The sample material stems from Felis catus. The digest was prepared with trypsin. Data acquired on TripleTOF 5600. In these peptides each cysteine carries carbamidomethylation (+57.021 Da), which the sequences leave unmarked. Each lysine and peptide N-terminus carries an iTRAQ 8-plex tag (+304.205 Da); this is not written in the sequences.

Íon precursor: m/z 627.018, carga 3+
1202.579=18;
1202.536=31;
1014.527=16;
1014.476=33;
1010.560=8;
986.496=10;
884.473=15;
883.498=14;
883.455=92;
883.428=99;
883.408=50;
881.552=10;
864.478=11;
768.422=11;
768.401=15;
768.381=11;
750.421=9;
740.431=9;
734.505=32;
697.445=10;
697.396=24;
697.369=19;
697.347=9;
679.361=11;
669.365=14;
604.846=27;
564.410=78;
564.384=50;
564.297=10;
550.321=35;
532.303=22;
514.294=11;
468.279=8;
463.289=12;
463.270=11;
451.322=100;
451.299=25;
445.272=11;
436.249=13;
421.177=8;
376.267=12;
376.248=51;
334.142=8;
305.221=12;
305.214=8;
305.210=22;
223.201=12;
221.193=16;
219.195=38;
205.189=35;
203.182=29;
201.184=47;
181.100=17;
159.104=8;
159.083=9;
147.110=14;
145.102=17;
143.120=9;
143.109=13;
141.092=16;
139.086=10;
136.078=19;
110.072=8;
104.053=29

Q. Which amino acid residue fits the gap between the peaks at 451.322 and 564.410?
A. The gap equals 113.088 and corresponds to leucine or isoleucine (L/I), which has a residue mass of 113.084.

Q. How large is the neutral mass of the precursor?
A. Neutral mass: 1878.032 Da; formula: (m/z − 1.00728) × 3.

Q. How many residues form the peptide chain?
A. 12 residues in total.

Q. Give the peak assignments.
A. 451.322 -> y1 +K, 564.410 -> y2 +L, 734.505 -> y4 +GI, 376.248 -> b1 +A, 463.289 -> b2 +S, 550.321 -> b3 +S, 697.369 -> b4 +F, 768.422 -> b5 +A, 883.455 -> b6 +D, 1014.476 -> b7 +M, 1202.536 -> b9 +MG, 445.272 -> b2-H2O, 532.303 -> b3-H2O, 679.361 -> b4-H2O, 750.421 -> b5-H2O, 740.431 -> a5, 986.496 -> a7, 334.142 -> int(FAD), 104.053 -> immonium M, 305.214 -> whole tag

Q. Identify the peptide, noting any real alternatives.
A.
* ASSFADMMGILK | highly likely

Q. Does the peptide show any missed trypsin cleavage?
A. No missed cleavages.